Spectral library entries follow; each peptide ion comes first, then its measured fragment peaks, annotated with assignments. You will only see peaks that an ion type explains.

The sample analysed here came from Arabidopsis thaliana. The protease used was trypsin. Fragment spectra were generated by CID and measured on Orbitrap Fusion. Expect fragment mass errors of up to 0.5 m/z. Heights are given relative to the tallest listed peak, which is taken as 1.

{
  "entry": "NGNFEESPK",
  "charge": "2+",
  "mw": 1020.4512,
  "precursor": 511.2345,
  "mz": [226.12,244.24,331.29,433.20,454.05,502.21,562.28,589.30,736.32,761.32,778.27,850.31,858.36],
  "i": [0.11,0.35,0.26,0.08,0.24,1.00,0.05,0.30,0.22,0.10,0.07,0.13,0.05],
  "ann": ["y2-18","y2","y3","b4","y8^2+","precursor-18^2+","b5","y5","y6","b7-17","b7","y7","b8-17"]
}
Confidence: confident, 99%

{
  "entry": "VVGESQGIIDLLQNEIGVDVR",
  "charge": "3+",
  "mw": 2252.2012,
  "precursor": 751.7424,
  "mz": [274.04,389.26,488.32,545.35,612.94,658.49,686.02,733.97,742.53,798.53,827.41,854.98,883.48,901.42,933.05,998.46,1111.62],
  "i": [0.21,0.52,0.14,0.64,0.22,0.15,0.20,0.85,1.00,0.88,0.28,0.31,0.46,0.15,0.45,0.16,0.26],
  "ann": ["y2","y3","y4","y5","b12^2+","y6","y12^2+","b14^2+","y13^2+","b15^2+","y15^2+","b16^2+","b9 or b17^2+","y8","b18^2+","b10","b11"]
}
Confidence: confident, 99%